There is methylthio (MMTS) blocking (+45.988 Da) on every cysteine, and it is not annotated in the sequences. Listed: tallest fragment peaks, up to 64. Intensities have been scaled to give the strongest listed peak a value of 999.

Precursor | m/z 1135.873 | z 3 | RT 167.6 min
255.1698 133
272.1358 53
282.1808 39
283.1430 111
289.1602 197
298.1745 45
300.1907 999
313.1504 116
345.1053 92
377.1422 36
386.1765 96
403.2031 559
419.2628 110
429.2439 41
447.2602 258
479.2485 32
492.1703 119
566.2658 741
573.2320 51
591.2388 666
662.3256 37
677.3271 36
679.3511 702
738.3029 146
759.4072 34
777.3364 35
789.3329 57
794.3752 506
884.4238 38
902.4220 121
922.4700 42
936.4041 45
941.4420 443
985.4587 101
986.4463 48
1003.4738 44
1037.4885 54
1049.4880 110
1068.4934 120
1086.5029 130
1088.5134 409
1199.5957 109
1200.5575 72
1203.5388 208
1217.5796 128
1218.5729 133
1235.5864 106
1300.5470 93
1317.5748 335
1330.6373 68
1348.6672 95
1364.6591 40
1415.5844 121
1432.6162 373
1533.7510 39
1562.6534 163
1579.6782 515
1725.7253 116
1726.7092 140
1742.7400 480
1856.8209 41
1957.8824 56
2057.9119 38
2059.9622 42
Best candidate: SVIFPQSYDPTITTLYFDNDFFDLYNNR
Match probability: 0.99
Modified residues: none
Elemental formula: C159H221N35O49
Share of listed intensity explained: 83%
Bonds covered: 19 of 27
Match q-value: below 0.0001
Source protein: Vacuolar transporter chaperone 3 complex subunit 3 (VTC3, Q02725)
Location: 285-312
Organism: Saccharomyces cerevisiae
Ion assignments: {"272.1358": "y2-NH3", "282.1808": "b3-H2O", "289.1602": "y2", "300.1907": "b3", "313.1504": "internal PQS", "345.1053": "internal DND", "377.1422": "internal FDN", "386.1765": "y3-NH3", "403.2031": "y3", "419.2628": "a4", "429.2439": "b4-H2O", "447.2602": "b4", "479.2485": "internal TTLY", "492.1703": "internal FDND", "566.2658": "y4", "591.2388": "internal PQSYD", "662.3256": "y5-NH3", "679.3511": "y5", "759.4072": "b7", "794.3752": "y6", "922.4700": "b8", "941.4420": "y7", "1037.4885": "b9", "1088.5134": "y8", "1203.5388": "y9", "1217.5796": "b11-H2O", "1218.5729": "b11-NH3", "1235.5864": "b11", "1300.5470": "y10-NH3", "1317.5748": "y10", "1348.6672": "b12", "1415.5844": "y11-NH3", "1432.6162": "y11", "1533.7510": "b14-NH3", "1562.6534": "y12-NH3", "1579.6782": "y12", "1725.7253": "y13-NH3", "1742.7400": "y13", "2057.9119": "y16"}

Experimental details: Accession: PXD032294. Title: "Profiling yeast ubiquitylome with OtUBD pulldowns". This sample is of Saccharomyces cerevisiae origin. Conditions of this sample: material: whole cell lysate, affinity pulldown eluate; medium: YPD; time: mid-exponential phase. The peptides result from digestion with trypsin. Instrument used: Q Exactive.